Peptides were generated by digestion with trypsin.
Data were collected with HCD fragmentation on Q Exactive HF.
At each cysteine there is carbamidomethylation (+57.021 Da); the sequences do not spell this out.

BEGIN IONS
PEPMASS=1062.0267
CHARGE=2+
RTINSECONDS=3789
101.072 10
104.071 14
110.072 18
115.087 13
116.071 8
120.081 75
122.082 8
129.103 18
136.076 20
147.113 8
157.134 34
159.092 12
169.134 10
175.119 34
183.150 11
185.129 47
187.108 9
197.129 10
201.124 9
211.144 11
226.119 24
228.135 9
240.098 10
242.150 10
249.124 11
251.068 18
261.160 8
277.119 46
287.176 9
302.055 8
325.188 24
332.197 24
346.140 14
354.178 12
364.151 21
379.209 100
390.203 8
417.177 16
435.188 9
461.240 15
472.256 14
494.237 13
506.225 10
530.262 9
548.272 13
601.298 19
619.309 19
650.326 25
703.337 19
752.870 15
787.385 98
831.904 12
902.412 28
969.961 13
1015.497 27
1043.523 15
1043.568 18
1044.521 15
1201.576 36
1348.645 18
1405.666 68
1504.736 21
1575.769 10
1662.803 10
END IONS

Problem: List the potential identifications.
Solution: AIFESAVGFWLDHGVDGFR
Certainty: almost certain, 99%

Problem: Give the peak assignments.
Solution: 110.072 -> immonium H | 120.081 -> immonium F | 157.134 -> a2+ | 159.092 -> immonium W | 175.119 -> y1+ | 185.129 -> b2+ | 228.135 -> int(AVG) | 249.124 -> int(FE-CO) | 261.160 -> int(IF) | 277.119 -> int(FE) | 332.197 -> b3+ | 346.140 -> int(FES-H2O) | 364.151 -> int(FES) | 379.209 -> y3+ | 390.203 -> int(IFE) | 435.188 -> int(FESA) | 461.240 -> b4+ | 494.237 -> y4+ | 530.262 -> b5-H2O+ | 548.272 -> b5+ | 619.309 -> b6+ | 650.326 -> y6+ | 703.337 -> y12++ | 752.870 -> y13++ | 787.385 -> y7+ | 831.904 -> y15++ | 902.412 -> y8+ | 969.961 -> y17++ | 1015.497 -> y9+ | 1201.576 -> y10+ | 1348.645 -> y11+ | 1405.666 -> y12+ | 1504.736 -> y13+ | 1575.769 -> y14+ | 1662.803 -> y15+

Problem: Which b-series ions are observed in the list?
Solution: b2, b3, b4, b5 and b6.

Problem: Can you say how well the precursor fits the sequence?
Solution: The mass error is +5.5 ppm, as the calculated m/z is 1062.0209.